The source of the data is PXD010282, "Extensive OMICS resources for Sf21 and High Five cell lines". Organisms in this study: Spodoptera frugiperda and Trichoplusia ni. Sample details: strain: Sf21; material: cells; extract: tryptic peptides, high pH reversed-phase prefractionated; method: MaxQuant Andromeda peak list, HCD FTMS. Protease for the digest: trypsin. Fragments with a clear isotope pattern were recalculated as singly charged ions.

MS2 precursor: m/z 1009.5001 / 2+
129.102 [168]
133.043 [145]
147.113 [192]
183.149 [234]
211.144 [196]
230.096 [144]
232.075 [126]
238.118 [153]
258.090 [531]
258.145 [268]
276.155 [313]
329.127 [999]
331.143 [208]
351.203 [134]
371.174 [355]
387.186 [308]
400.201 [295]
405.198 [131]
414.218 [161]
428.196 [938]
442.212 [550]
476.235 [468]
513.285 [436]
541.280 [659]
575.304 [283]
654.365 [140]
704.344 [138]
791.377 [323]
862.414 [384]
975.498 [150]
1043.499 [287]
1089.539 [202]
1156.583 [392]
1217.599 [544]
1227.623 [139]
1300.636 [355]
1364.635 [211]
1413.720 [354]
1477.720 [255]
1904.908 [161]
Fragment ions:
129.10 y1-H2O
133.04 immonium C(cam)
147.11 y1
183.15 a2
211.14 b2
230.10 int. PC(cam)-CO
232.08 int. C(cam)A
258.09 int. PC(cam)
258.15 y2-H2O
276.16 y2
329.13 int. PC(cam)A
331.14 int. C(cam)AV
371.17 b3
387.19 y3-H2O
405.20 y3
414.22 a4
428.20 int. PC(cam)AV
442.21 b4
476.24 y4
513.29 a5
541.28 b5
575.30 y5
654.37 b6
704.34 y6
791.38 y7
862.41 y8
975.50 y9
1043.50 b10
1089.54 y10
1156.58 b11
1217.60 y12
1227.62 b12
1300.64 y13-CH4SO
1364.64 y13
1413.72 y14-CH4SO
1477.72 y14
1904.91 y18
Candidate: IPC(cam)AVLM(ox)GANIASEVAEEK
P(correct): 99%
Also possible: -
Mods: carbamidomethylation on C3 and oxidation on M7
Molecular formula: C85H144N22O30S2
Precursor error: -0.2 ppm
Measured neutral mass: 2016.986 Da